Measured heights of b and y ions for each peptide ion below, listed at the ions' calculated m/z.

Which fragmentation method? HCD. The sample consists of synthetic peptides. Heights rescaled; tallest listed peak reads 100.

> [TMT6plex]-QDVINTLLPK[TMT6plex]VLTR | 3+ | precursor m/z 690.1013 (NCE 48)
```text
175.119(39) "y1"
276.167(7) "y2"
358.229(23) "b1"
389.251(6) "y3"
471.819(9) "y6^2+"
473.256(100) "b2"
488.319(5) "y4"
528.361(3) "y7^2+"
572.324(60) "b3"
584.903(1) "y8^2+"
685.408(25) "b4"
799.451(21) "b5"
845.577(1) "y5"
900.499(7) "b6"
942.630(20) "y6"
1013.583(3) "b7"
1055.714(6) "y7"
1126.667(2) "b8"
1168.798(2) "y8"
1269.846(1) "y9"
1383.889(2) "y10"
```

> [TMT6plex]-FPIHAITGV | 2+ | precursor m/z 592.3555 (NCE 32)
```text
175.108(1) "y2"
276.155(6) "y3"
362.721(88) "b4^2+"
377.239(5) "b1"
389.239(1) "y4"
398.239(100) "b5^2+"
454.781(14) "b6^2+"
474.291(1) "b2"
505.305(6) "b7^2+"
533.816(6) "b8^2+"
587.375(19) "b3"
724.434(5) "b4"
795.471(4) "b5"
908.556(1) "b6"
```

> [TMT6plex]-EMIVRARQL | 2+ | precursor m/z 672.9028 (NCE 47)
```text
132.102(6) "y1"
260.160(6) "y2"
359.213(93) "b1"
416.262(15) "y3"
429.757(11) "b5^2+"
487.299(20) "y4"
490.253(100) "b2"
543.326(13) "b7^2+"
603.337(87) "b3"
702.406(40) "b4"
742.468(6) "y6"
929.544(15) "b6"
986.593(6) "y8"
```

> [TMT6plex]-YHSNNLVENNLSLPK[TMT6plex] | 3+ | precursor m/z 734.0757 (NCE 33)
```text
237.168(5) "y2^2+"
366.187(4) "b4^2+"
376.276(10) "y1"
393.234(2) "b1"
423.209(51) "b5^2+"
473.328(100) "y2"
479.751(48) "b6^2+"
529.285(16) "b7^2+"
530.292(5) "b2"
586.413(12) "y3"
593.806(13) "b8^2+"
617.324(2) "b3"
650.828(11) "b9^2+"
673.445(31) "y4"
707.849(15) "b10^2+"
731.367(2) "b4"
764.391(6) "b11^2+"
786.529(6) "y5"
845.410(5) "b5"
900.572(2) "y6"
958.494(7) "b6"
1014.615(2) "y7"
1057.563(7) "b7"
1143.657(2) "y8"
1186.605(2) "b8"
```

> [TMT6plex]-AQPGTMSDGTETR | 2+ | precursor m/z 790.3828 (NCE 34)
```text
175.119(15) "y1"
276.167(50) "y2"
301.207(52) "b1"
429.266(100) "b2"
563.278(100) "y5"
583.340(6) "b4"
678.305(4) "y6"
684.388(10) "b5"
765.337(8) "y7"
815.428(9) "b6"
896.378(3) "y8"
902.460(5) "b7"
997.425(3) "y9"
1017.487(42) "b8"
1054.447(6) "y10"
1151.500(68) "y11"
1175.556(4) "b10"
1279.558(10) "y12"
1304.599(14) "b11"
```